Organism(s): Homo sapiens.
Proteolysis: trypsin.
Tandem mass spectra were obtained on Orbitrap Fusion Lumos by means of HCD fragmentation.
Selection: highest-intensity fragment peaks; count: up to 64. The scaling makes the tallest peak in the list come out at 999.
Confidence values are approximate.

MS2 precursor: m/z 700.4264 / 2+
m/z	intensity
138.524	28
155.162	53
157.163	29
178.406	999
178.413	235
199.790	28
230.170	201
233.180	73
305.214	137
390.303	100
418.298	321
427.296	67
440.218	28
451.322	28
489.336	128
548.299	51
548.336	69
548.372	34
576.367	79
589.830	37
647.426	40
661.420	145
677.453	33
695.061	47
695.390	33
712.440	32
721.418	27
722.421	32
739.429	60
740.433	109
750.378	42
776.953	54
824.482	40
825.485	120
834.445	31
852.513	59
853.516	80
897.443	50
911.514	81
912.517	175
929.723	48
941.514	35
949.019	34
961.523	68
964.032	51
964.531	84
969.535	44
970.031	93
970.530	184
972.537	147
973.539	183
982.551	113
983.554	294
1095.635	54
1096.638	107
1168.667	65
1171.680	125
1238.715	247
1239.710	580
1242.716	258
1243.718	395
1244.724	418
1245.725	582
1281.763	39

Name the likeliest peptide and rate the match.
[TMTpro]-LASYLD[Dehydrated]K[TMTpro]
Confidence: probable, 90%

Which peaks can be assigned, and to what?
- 451.322: y1 +K[TMTpro]
- 548.336: y2 +D[Dehydrated]
- 661.420: y3 +L
- 824.482: y4 +Y
- 911.514: y5 +S
- 982.551: y6 +A
- 418.298: b1 +[TMTpro]-L
- 489.336: b2 +A
- 576.367: b3 +S
- 739.429: b4 +Y
- 852.513: b5 +L
- 721.418: b4-H2O
- 390.303: a1
- 548.372: a3
- 305.214: cleaved tag